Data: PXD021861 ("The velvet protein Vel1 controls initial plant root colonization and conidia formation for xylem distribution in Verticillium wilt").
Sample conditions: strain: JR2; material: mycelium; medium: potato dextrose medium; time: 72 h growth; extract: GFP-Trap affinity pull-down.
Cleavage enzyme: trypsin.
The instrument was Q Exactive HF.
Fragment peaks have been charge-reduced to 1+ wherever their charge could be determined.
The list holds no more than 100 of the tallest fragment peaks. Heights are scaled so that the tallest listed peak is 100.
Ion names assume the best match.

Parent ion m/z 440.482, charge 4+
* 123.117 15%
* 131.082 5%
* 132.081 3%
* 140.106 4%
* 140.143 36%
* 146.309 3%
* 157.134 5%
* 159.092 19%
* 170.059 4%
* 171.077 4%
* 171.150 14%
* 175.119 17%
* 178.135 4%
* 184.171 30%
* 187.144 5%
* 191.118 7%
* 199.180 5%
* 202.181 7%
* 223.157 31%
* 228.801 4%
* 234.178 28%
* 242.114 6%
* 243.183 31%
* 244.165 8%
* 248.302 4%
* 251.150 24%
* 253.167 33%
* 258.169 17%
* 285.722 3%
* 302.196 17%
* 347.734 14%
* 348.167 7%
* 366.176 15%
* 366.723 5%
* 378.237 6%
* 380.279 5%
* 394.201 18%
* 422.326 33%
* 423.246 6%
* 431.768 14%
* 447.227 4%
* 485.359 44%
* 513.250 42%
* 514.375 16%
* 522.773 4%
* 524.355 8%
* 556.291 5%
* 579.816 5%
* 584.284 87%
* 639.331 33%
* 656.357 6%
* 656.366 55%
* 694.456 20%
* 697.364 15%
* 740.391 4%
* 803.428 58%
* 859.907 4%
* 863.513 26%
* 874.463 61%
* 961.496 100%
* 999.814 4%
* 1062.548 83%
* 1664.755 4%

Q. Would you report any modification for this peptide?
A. No modifications to list.

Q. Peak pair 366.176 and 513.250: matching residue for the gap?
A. The interval measures 147.074 and matches phenylalanine (F), residue mass 147.068.

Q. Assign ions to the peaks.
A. 175.119: y1 | 656.357: y7 | 803.428: y8 | 874.463: y9 | 961.496: y10 | 1062.548: y11 | 251.150: b2 | 366.176: b3 | 513.250: b4 | 584.284: b5 | 697.364: b6 | 639.331: y7-NH3 | 522.773: y11-H2O++ | 348.167: b3-H2O | 223.157: a2 | 556.291: a5 | 447.227: internal IDFA

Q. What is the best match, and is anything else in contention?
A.
1. HIDFALTSAFGGGRPGR, probability 0.99

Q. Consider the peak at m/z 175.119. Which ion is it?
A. m/z 175.119 corresponds to y1, i.e. the last residue (R), charge 1+.

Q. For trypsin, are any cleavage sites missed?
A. No, none.

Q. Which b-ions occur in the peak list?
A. b2, b3, b4, b5 and b6.

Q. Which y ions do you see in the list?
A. y1, y7, y8, y9, y10 and y11.